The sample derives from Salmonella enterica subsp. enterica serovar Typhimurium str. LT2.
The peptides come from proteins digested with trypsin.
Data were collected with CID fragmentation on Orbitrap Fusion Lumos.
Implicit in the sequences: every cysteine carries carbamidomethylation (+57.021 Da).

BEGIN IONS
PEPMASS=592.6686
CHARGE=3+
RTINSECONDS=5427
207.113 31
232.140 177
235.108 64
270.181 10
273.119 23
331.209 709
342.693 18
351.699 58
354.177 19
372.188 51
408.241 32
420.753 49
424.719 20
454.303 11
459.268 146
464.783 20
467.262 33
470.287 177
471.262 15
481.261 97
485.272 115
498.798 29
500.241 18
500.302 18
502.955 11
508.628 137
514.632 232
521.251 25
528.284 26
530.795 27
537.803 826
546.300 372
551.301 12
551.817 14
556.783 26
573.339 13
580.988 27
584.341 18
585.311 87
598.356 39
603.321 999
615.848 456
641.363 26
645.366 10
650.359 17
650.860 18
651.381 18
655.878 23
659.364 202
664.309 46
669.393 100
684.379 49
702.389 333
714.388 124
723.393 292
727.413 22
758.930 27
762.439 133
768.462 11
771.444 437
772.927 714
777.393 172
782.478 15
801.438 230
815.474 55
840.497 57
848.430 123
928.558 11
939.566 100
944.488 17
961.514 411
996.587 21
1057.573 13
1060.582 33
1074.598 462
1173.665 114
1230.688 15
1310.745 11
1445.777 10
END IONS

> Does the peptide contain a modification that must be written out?
No.

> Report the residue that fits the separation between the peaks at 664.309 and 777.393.
The gap amounts to 113.084; the matching residue is leucine or isoleucine (L/I) at residue mass 113.084.

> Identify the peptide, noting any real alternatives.
YAPFNAIALLVGSQVGR
How sure: 0.90

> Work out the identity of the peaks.
232.140: y2, 331.209: y3, 459.268: y4, 546.300: y5, 603.321: y6, 702.389: y7, 351.699: y7(2+), 815.474: y8, 408.241: y8(2+), 928.558: y9, 464.783: y9(2+), 500.302: y10(2+), 771.444: y15(2+), 514.632: y15(3+), 235.108: b2, 664.309: b6, 777.393: b7, 848.430: b8, 961.514: b9, 1074.598: b10, 1173.665: b11, 1230.688: b12, 1445.777: b14, 528.284: y5-H2O, 585.311: y6-H2O, 684.379: y7-H2O, 342.693: y7-H2O(2+), 762.439: y15-H2O(2+), 944.488: b9-NH3, 1057.573: b10-NH3, 207.113: a2, 270.181: LVG internal, 273.119: GSQ internal, 372.188: VGSQ internal